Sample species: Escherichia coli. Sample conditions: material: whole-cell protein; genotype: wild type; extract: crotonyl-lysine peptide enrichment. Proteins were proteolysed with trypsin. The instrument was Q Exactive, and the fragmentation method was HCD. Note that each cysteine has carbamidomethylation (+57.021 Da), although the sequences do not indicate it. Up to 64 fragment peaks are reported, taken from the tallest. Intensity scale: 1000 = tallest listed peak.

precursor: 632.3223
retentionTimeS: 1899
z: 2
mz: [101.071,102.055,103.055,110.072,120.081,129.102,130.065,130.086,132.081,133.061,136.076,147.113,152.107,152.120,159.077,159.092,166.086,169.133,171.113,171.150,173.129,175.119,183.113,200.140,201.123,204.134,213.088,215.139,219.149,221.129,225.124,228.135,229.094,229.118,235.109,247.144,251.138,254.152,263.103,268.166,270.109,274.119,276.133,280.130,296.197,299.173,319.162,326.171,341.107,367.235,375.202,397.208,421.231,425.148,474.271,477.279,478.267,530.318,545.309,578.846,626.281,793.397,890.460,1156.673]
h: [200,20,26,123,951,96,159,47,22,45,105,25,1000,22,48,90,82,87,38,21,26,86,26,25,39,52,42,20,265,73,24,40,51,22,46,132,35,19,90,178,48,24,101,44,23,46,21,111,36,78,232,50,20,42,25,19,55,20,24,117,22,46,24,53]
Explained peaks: y1+ = 166.086, y2+ = 280.130, b2+ = 247.144, b3+ = 375.202, b4+ = 474.271, b5+ = 545.309, y2-NH3+ = 263.103, a2+ = 219.149, internal-QVA = 299.173, internal-VAK[Crotonyl] = 367.235, internal-AK[Crotonyl]E = 397.208, immonium Q = 101.071, immonium E = 102.055, immonium F = 120.081
Peptide call: VFQVAK[Crotonyl]ENNF [likely, 75%]